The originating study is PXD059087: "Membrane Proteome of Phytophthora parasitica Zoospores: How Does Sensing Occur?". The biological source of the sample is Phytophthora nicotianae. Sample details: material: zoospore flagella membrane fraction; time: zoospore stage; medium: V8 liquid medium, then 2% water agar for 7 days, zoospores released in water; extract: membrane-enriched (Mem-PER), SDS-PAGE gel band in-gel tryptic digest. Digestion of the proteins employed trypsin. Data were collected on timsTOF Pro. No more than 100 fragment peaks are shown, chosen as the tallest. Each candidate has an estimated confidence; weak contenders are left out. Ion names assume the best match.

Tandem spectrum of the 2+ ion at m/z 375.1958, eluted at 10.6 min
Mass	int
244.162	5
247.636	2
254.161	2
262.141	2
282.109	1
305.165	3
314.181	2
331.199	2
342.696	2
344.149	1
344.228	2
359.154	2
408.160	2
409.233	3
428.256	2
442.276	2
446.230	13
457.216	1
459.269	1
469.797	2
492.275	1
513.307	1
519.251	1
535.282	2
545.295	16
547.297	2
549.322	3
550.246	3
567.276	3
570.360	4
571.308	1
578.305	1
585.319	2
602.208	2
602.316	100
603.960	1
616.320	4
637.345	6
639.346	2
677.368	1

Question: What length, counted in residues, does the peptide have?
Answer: The peptide has 7 residues.

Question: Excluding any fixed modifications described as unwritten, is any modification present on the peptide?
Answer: No, there is none to report.

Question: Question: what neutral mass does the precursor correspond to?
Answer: 748.377 Da; that is (m/z − 1.00728) times 2.

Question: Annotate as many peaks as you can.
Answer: 331.199 -> y3 +SPK; 446.230 -> y4 +D; 545.295 -> y5 +V; 602.316 -> y6 +G

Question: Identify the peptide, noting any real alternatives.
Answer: FGVDSPK (prob. 0.99)

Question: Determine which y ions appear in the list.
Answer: y3, y4, y5 and y6.

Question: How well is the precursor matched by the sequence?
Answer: That is an error of +2.0 ppm, since the calculated m/z is 375.1951.

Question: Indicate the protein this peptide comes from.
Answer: Transmembrane 9 superfamily member (AM587_10010987, W2KE28), residues 92 to 98; the same sequence is also encoded elsewhere (other genes: 2).

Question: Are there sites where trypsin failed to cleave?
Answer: Count: 0.